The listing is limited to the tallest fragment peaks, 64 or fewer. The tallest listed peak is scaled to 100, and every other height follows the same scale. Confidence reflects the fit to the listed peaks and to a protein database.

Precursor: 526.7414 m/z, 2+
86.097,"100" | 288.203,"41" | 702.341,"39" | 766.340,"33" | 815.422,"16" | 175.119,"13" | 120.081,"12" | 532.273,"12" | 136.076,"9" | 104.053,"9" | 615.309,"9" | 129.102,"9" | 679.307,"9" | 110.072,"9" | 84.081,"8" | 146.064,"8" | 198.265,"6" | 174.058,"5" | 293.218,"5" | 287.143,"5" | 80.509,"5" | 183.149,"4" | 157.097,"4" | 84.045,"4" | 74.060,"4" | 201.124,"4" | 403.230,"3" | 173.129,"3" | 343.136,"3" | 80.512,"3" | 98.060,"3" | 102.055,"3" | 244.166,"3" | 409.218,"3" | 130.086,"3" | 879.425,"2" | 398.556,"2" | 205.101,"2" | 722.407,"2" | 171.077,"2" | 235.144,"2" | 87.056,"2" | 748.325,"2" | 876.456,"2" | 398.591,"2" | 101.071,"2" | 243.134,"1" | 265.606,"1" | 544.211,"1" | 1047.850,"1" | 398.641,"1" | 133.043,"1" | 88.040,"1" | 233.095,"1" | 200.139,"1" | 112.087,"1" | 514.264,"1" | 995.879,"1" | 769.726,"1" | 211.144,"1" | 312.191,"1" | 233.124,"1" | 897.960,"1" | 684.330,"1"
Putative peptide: (ac)-MLSM(ox)EDIR (prob. 99%)
Modified residues: acetylation on the N-terminus and oxidation on M4; Chemical formula: C42H73N11O16S2; Matched intensity: 72%; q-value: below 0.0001; From protein: Putative calmodulin (CaM) (G4VR84); Location: 1-8; Order not fixed by the main ion series: none
Fragment assignments:
- immonium E-H2O, 84.045
- immonium L/I, 86.097
- immonium D, 88.040
- immonium E, 102.055
- immonium M, 104.053
- immonium R-NH3, 112.087
- a1, 146.064
- int. LS-CO, 173.129
- b1, 174.058
- y1, 175.119
- int. LS, 201.124
- b2, 287.143
- y2, 288.203
- y3, 403.230
- y4-H2O, 514.264
- y4, 532.273
- y5-CH4SO, 615.309
- y5, 679.307
- y6-CH4SO, 702.341
- y6-H2O, 748.325
- y6, 766.340
- y7-CH4SO, 815.422
- y7, 879.425

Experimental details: The origin of the sample is Schistosoma mansoni. Proteolysis: trypsin.